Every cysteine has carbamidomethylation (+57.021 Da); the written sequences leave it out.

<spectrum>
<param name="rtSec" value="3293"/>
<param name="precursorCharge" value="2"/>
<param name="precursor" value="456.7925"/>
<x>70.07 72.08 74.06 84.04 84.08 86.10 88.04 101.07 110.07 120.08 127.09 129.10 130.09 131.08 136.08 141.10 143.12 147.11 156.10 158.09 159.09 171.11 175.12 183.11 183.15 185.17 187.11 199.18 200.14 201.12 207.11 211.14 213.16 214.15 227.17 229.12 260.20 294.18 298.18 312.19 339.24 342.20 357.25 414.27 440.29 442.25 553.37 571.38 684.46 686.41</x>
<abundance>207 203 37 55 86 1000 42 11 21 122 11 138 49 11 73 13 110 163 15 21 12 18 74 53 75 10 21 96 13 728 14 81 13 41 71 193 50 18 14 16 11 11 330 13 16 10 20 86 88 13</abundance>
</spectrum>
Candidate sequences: {"DLILTPLK": "99%"}
Modified residues: none | Calculated mass: 911.5692 Da | Precursor mass error: +1.4 ppm | Bond coverage: 5 of 7 | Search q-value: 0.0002
Peak assignments:
ion	m/z
y1	147.11
y2	260.20
y3	357.25
y5	571.38
y6	684.46
b2	229.12
b3	342.20
y1-H2O	129.10
y1-NH3	130.09
y3-H2O	339.24
y4-H2O	440.29
y5-H2O	553.37
a1	88.04
a2	201.12
internal-PL-CO	183.15
internal-LI-CO	199.18
internal-PL	211.14
internal-LI	227.17
internal-LTP-H2O	294.18
internal-LTP	312.19
Imm-P	70.07
Imm-T	74.06
Imm-K-NH3	84.08
Imm-L/I	86.10

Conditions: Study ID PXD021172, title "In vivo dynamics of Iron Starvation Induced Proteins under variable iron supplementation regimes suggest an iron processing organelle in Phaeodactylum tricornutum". The material is from Phaeodactylum tricornutum. Recorded for this sample: material: cells. Digestion of the proteins employed trypsin. Spectra were acquired on Q Exactive Plus.